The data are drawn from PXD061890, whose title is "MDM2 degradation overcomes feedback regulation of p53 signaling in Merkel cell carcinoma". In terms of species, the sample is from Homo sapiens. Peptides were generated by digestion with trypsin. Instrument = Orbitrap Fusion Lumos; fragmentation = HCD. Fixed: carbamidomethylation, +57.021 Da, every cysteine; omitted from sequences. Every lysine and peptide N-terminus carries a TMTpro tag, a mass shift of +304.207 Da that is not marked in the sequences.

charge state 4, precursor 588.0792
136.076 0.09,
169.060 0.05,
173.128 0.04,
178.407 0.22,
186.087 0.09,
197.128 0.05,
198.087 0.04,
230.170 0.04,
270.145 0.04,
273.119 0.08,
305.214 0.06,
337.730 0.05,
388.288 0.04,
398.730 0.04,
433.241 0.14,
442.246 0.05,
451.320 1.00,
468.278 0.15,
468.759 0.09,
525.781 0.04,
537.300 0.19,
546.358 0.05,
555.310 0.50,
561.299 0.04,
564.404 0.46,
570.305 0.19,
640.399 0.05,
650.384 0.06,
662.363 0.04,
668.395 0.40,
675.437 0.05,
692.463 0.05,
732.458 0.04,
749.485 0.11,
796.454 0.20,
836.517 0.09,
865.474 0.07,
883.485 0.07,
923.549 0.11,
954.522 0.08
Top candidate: YSLQSANASSLSSGQLK
ID confidence: 0.99
Calculated mass: 2348.2833 Da
Precursor mass error: +1.9 ppm
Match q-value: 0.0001
Taxon: Homo sapiens
Order not shown by the fragments: N7-L11
Marked peaks: y1+ = 451.320 | b2+ = 555.310 | y2+ = 564.404 | b3+ = 668.395 | b4+ = 796.454 | b2-H2O+ = 537.300 | b1+ = 468.278 | y6+ = 923.549 | y4+ = 749.485 | y5+ = 836.517 | int AN = 186.087 | imm(Y) = 136.076 | b6+ = 954.522 | int SAN = 273.119 | b5-H2O+ = 865.474 | b5+ = 883.485 | intact tag = 305.214 | b3-H2O+ = 650.384 | y3+ = 692.463 | a3+ = 640.399 | y3-NH3+ = 675.437 | y4-NH3+ = 732.458